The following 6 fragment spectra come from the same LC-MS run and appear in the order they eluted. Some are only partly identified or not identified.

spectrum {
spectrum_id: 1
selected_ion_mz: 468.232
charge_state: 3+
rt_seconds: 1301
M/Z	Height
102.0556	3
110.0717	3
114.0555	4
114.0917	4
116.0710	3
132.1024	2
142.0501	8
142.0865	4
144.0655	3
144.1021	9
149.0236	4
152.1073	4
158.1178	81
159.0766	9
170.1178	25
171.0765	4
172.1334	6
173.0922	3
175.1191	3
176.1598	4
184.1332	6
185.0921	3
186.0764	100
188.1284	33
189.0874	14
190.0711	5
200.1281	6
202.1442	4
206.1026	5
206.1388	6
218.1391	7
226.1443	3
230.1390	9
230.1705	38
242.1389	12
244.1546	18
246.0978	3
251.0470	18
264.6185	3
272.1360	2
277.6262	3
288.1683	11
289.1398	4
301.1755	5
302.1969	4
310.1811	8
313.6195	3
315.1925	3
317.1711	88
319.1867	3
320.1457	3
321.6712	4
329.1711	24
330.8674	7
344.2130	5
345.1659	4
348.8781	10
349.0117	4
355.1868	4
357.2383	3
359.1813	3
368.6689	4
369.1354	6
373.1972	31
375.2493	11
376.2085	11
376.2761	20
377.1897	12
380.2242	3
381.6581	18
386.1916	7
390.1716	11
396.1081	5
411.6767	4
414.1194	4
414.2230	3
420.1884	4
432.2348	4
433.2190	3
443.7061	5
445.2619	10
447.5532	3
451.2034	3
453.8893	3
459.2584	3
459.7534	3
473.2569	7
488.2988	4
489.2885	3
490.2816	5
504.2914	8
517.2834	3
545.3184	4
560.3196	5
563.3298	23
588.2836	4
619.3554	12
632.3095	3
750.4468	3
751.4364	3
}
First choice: no peptide assigned

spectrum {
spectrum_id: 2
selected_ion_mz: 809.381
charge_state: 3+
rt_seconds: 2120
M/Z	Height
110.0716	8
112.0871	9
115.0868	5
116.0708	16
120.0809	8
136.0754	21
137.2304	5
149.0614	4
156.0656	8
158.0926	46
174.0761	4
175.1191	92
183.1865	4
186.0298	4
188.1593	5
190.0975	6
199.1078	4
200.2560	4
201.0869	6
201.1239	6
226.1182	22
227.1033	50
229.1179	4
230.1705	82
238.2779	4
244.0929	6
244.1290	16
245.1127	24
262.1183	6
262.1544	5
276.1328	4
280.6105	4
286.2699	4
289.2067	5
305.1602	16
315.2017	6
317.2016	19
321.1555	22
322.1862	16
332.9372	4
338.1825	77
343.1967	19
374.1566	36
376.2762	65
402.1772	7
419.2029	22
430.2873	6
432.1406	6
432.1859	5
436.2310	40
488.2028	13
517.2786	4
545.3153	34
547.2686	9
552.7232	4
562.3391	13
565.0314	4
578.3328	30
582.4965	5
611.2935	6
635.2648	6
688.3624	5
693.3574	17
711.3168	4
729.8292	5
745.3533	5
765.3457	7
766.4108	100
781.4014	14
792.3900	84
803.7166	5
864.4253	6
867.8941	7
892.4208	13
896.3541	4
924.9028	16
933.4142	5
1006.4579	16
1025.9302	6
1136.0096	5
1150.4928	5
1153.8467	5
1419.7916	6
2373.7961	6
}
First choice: [TMT6plex]-SLDW[Dioxidation]ENPTEREDDSDK[TMT6plex]
Confidence in the match: 0.90
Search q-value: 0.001
Explained peaks:
* 230.1705 = tag ion
* 338.1825 = y4-H2O^2
* 376.2762 = y1
* 545.3153 = b3
* 578.3328 = y3
* 317.2016 = b1
* 693.3574 = y4
* 1006.4579 = b6
* 924.9028 = b13^2
* 892.4208 = b5
* 112.0871 = imm. R-NH3
* 547.2686 = y7^2
* 864.4253 = a5
* 1025.9302 = b15^2
* 430.2873 = b2
* 745.3533 = b10^2
* 803.7166 = prec-NH3^3
* 289.2067 = a1

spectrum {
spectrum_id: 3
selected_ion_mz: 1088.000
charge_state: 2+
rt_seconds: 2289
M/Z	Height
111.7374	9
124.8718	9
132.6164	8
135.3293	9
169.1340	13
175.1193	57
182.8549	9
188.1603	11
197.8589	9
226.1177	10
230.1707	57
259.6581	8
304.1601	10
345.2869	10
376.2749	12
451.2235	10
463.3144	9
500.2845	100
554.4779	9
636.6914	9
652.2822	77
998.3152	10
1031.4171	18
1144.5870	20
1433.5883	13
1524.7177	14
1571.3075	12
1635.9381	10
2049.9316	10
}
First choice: [TMT6plex]-GM[Dioxidation]SDYSETTAEIEPVER
Confidence in the match: 0.40
Explained peaks:
* 500.2845 = y4
* 652.2822 = b4
* 175.1193 = y1
* 230.1707 = tag ion
* 1144.5870 = y10
* 1031.4171 = b7
* 1433.5883 = b11
* 304.1601 = y2

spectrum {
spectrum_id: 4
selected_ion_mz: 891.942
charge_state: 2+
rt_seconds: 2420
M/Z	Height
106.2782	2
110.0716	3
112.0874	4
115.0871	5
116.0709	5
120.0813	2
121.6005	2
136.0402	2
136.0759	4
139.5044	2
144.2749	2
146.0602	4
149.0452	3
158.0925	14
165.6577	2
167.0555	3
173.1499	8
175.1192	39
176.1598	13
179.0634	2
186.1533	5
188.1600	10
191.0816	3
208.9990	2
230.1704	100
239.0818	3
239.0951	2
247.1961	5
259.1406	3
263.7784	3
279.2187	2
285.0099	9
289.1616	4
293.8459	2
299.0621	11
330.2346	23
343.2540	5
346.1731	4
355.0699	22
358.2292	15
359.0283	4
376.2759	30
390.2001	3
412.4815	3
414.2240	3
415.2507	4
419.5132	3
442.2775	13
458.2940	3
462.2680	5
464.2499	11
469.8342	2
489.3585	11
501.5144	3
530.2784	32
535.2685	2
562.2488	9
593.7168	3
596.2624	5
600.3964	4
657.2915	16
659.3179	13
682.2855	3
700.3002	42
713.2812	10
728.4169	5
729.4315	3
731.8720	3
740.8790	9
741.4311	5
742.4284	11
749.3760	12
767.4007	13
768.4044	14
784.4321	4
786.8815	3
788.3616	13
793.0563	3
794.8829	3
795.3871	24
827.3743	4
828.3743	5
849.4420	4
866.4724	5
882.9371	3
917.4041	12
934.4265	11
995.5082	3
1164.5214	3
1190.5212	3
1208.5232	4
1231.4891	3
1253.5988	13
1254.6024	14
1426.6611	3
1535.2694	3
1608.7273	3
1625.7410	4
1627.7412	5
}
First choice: [TMT6plex]-QGDEEEW[Trp->Kynurenin]TIVSTR
Confidence in the match: 0.90
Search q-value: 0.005
Explained peaks:
* 230.1704 = tag ion
* 175.1192 = y1
* 530.2784 = b3
* 330.2346 = a1
* 358.2292 = b1
* 1254.6024 = y10 iso1
* 158.0925 = y1-NH3
* 788.3616 = b5
* 1253.5988 = y10
* 659.3179 = b4
* 917.4041 = b6
* 866.4724 = y7
* 462.2680 = y4
* 112.0874 = imm. R-NH3
* 415.2507 = b2
* 849.4420 = y7-NH3
* 346.1731 = y3-NH3
* 1208.5232 = b8
* 995.5082 = y8
* 882.9371 = prec-H2O^2
* 1190.5212 = b8-H2O
* 259.1406 = y2-NH3

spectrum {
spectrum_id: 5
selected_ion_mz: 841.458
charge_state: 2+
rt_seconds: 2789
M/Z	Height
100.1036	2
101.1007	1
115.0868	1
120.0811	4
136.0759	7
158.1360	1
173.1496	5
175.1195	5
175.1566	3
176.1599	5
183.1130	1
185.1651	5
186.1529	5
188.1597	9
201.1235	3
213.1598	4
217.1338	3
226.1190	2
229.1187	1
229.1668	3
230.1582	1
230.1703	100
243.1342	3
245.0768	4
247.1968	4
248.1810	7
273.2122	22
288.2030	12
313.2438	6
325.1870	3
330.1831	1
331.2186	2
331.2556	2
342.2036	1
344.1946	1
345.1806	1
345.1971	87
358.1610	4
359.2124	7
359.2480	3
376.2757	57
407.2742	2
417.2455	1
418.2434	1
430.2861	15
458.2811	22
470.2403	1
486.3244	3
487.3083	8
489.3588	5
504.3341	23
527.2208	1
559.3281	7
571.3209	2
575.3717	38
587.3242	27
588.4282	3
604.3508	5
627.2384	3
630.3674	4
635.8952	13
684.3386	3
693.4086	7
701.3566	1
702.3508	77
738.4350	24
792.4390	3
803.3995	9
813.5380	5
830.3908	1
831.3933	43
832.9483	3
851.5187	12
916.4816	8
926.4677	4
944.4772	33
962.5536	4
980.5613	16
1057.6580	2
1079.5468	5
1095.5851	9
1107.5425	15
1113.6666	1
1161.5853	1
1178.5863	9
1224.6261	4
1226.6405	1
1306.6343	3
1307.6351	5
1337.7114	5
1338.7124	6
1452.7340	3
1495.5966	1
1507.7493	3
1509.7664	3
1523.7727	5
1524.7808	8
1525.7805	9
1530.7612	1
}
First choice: [TMT6plex]-DLEDELYAQK[TMT6plex]
Confidence in the match: 0.99
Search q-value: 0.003
Explained peaks:
* 230.1703 = tag ion
* 345.1971 = b1
* 702.3508 = b4
* 376.2757 = y1
* 831.3933 = b5
* 575.3717 = y3
* 944.4772 = b6
* 587.3242 = b3
* 738.4350 = y4
* 504.3341 = y2
* 458.2811 = b2
* 980.5613 = y6
* 430.2861 = a2
* 1107.5425 = b7
* 851.5187 = y5
* 1178.5863 = b8
* 1095.5851 = y7
* 803.3995 = a5
* 487.3083 = y2-NH3
* 916.4816 = a6
* 136.0759 = imm. Y
* 559.3281 = a3
* 1338.7124 = y9 iso1
* 1307.6351 = b9 iso1
* 1079.5468 = a7
* 1337.7114 = y9
* 358.1610 = int(LED)
* 1224.6261 = y8
* 962.5536 = y6-H2O
* 926.4677 = b6-H2O
* 245.0768 = int(ED)
* 832.9483 = prec-NH3^2
* 684.3386 = b4-H2O
* 359.2480 = y1-NH3
* 1306.6343 = b9
* 243.1342 = int(LE)
* 486.3244 = y2-H2O

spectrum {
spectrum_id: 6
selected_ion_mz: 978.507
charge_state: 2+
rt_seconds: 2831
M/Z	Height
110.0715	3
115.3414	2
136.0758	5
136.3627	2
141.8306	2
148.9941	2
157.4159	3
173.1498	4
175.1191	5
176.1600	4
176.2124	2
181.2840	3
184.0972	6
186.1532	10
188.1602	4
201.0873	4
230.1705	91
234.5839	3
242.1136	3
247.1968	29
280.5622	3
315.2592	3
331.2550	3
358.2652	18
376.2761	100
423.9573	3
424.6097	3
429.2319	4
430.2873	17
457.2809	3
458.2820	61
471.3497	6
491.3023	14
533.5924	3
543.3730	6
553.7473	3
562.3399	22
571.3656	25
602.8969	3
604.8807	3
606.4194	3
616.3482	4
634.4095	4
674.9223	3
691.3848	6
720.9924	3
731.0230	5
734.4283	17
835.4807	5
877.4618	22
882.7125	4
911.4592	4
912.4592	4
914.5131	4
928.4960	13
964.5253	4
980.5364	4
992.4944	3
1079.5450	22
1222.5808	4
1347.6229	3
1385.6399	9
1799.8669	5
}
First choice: [TMT6plex]-K[Succinyl]LYTEDWEADK[TMT6plex]
Confidence in the match: 0.90
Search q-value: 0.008
Explained peaks:
* 376.2761 = y1
* 230.1705 = tag ion
* 458.2820 = b1
* 571.3656 = b2
* 877.4618 = y5
* 1079.5450 = b6
* 562.3399 = y3
* 358.2652 = y1-H2O
* 430.2873 = a1
* 734.4283 = b3
* 491.3023 = y2
* 1385.6399 = y9
* 543.3730 = a2
* 691.3848 = y4
* 835.4807 = b4
* 136.0758 = imm. Y
* 964.5253 = b5
* 201.0873 = int(EA)
* 1222.5808 = y8
* 992.4944 = y6

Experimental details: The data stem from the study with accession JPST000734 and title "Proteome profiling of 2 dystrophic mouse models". Origin (species): Mus musculus. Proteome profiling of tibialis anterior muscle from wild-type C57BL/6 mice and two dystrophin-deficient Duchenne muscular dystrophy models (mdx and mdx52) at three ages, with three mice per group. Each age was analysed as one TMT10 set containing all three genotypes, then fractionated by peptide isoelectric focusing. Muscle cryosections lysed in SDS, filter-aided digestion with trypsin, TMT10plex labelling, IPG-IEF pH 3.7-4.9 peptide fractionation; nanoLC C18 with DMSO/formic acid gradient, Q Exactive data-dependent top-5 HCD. Conditions of this sample: strain: C57BL/6 background; material: tibialis anterior muscle; health: mixed: healthy and Duchenne muscular dystrophy models; time: 80 weeks of age; multiplexed genotypes: wild type, mdx, mdx52 (3 mice each); fraction: IEF fraction 10. Digestion of the proteins employed trypsin. The mass spectrometer used was Q Exactive, with HCD as the fragmentation method.